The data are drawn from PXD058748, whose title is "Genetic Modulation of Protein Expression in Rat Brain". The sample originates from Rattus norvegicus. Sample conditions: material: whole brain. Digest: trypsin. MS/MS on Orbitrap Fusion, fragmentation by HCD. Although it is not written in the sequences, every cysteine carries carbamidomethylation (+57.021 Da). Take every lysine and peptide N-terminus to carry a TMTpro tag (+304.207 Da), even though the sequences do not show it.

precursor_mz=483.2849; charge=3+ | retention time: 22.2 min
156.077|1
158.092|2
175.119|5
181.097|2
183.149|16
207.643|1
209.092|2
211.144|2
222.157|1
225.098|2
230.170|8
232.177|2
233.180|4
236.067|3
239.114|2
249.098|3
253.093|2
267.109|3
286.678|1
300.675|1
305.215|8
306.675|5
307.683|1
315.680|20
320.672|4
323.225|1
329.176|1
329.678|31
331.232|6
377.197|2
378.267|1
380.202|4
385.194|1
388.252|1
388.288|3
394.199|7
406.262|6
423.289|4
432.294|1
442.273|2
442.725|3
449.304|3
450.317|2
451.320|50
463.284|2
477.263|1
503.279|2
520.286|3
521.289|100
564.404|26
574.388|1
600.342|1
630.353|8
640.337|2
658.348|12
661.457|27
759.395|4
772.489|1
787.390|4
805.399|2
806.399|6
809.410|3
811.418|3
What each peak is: y1 451.320, y2 564.404, y3 661.457, y3^2 331.232, b1 406.262, b2 521.289, b3 658.348, b3^2 329.678, b4 787.390, b4^2 394.199, b5^2 442.725, y4-18 772.489, b2-18 503.279, b3-18 640.337, b3-18^2 320.672, b4-18^2 385.194, a1 378.267, a3 630.353, a4 759.395, int. PL-28 183.149, int. PL 211.144, int. DH-28 225.098, int. HE-28 239.114, int. HE-18 249.098, int. DH 253.093, int. HE 267.109, cleaved tag 305.215
Matches:
  TDHEPLK - confident
PTMs: only the fixed ones
Formula: C52[13C]14H108N12[15N]4O19
Theoretical neutral mass: 1446.8328 Da
Explained intensity: 75%
Bond coverage: 6 of 6
Source protein: Cytoplasmic polyadenylation element binding protein 3 (Cpeb3, D4AD99)
Residues whose order the peaks leave open: none